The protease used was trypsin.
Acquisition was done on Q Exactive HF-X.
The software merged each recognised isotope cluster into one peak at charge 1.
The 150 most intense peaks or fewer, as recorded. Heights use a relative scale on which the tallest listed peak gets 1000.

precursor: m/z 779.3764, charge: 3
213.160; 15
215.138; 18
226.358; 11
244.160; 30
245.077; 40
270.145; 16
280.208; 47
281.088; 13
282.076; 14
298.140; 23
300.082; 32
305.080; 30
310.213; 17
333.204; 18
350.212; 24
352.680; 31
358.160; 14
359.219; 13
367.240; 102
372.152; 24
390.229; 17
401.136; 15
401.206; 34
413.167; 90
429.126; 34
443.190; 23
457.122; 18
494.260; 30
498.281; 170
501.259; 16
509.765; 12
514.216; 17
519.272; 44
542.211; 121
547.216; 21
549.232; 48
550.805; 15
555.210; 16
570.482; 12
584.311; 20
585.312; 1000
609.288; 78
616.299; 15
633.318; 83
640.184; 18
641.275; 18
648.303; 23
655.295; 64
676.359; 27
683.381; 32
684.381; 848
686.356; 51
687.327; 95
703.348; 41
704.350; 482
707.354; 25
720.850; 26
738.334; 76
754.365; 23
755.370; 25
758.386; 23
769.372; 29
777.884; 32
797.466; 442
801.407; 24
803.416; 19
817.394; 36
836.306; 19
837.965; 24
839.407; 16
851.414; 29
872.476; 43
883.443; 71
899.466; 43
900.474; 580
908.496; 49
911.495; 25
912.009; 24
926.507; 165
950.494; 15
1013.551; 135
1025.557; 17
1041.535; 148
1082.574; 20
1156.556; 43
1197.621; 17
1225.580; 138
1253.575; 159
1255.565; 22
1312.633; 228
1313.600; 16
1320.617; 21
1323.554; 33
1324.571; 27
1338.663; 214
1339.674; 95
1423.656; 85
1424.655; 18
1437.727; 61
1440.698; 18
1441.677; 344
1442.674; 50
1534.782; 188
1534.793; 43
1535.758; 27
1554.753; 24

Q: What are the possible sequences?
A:
  K[+4.0251]EAGENAPVLS[+79.9663]DDELVSMSVR[+6.0201] | 99%

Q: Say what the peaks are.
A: 585.312: y5, 684.381: y6, 900.474: b9, 704.350: b7, 797.466: y7, 1441.677: b14-H3PO4, 1312.633: b13-H3PO4, 1338.663: y12-H3PO4, 1534.782: y14-H3PO4, 498.281: y4, 926.507: y8, 1041.535: y9, 1225.580: y11-H3PO4, 1013.551: b10, 367.240: y3, 1339.674: y12-H3PO4 iso1, 687.327: b7-NH3, 633.318: b6, 883.443: b9-NH3, 1437.727: y13-H3PO4, 1442.674: b14-H3PO4 iso1, 908.496: y8-H2O, 280.208: y2, 519.272: b5, 872.476: a9, 1156.556: y10, 245.077: DE internal, 401.206: b8²⁺, 1323.554: y11, 352.680: b7²⁺, 244.160: b2-H2O, 676.359: a7, 1554.753: b15-H3PO4, 350.212: y3-NH3, 801.407: b8, 372.152: AGEN internal, 1082.574: b11-H3PO4, 803.416: y15-H3PO4²⁺, 333.204: b3, 310.213: PVL internal, 390.229: b4, 501.259: b5-H2O, 213.160: VL internal, 358.160: DEL internal, 281.088: LS[+79.9663] internal

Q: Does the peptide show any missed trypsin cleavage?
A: No.

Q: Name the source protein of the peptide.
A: Transcription factor MafK (MAFK, O60675), residues 15 to 35.